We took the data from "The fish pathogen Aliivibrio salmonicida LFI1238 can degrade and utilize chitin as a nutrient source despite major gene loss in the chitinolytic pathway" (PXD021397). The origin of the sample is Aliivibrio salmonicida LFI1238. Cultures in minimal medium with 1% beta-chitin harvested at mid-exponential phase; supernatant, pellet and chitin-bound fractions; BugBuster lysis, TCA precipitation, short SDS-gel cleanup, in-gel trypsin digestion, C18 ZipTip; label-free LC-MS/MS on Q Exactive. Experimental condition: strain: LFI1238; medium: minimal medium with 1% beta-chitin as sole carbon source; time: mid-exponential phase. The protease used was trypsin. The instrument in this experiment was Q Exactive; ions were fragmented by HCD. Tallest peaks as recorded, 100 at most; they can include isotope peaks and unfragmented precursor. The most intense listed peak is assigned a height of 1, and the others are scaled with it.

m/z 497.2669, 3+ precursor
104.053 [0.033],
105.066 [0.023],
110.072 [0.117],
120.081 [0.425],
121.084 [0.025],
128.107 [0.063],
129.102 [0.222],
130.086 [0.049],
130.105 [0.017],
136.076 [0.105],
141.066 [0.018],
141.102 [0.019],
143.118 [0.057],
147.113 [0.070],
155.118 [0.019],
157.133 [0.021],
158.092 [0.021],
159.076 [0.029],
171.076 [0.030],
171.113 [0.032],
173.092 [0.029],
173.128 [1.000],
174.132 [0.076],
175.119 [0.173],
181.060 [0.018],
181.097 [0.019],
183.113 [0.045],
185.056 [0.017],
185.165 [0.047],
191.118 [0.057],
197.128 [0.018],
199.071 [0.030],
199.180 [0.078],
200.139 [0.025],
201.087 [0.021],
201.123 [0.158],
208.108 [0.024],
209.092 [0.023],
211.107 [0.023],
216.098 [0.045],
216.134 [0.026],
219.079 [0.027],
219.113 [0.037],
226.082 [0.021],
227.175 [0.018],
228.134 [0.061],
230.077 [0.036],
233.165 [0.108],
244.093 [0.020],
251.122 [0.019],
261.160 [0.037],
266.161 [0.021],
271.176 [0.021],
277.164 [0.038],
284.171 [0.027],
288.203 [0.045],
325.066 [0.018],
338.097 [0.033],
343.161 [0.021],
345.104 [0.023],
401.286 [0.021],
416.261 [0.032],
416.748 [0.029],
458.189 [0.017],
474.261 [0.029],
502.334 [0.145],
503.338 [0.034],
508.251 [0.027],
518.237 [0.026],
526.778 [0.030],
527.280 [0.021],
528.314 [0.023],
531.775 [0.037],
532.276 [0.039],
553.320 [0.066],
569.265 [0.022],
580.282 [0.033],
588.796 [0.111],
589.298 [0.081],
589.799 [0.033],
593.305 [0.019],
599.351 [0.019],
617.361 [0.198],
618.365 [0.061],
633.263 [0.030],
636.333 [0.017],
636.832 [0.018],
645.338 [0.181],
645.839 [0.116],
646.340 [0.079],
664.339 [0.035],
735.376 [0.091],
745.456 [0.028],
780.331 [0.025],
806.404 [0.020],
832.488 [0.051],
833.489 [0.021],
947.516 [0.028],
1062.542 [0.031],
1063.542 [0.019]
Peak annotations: {"175.119": "y1 +R", "288.203": "y2 +L", "401.286": "y3 +I", "502.334": "y4 +T", "617.361": "y5 +D", "745.456": "y6 +K", "832.488": "y7 +S", "416.748": "y7^2", "947.516": "y8 +D", "474.261": "y8^2", "1062.542": "y9 +D", "531.775": "y9^2", "588.796": "y10^2 +N", "645.338": "y11^2 +L", "201.123": "b2 +SI", "158.092": "y1-17", "271.176": "y2-17", "599.351": "y5-18", "580.282": "y10-17^2", "636.333": "y11-18^2", "183.113": "b2-18", "173.128": "a2", "199.180": "internal IL-28", "200.139": "internal LN-28", "216.134": "internal SK", "227.175": "internal IL", "228.134": "internal LN", "230.077": "internal ND", "343.161": "internal LND", "345.104": "internal NDD", "458.189": "internal LNDD", "174.132": "a2+i", "503.338": "y4+i", "532.276": "y9^2+i", "589.298": "y10^2+i", "589.799": "y10^2+2i", "618.365": "y5+i", "636.832": "y11-18^2+i", "645.839": "y11^2+i", "646.340": "y11^2+2i", "833.489": "y7+i", "1063.542": "y9+i"}
First choice: SILNDDSKDTILR
Chance of being right: 99%
PTMs: none; Mass error: +0.3 ppm; Intensity explained: 56%; Backbone bonds with an ion: 11 of 12; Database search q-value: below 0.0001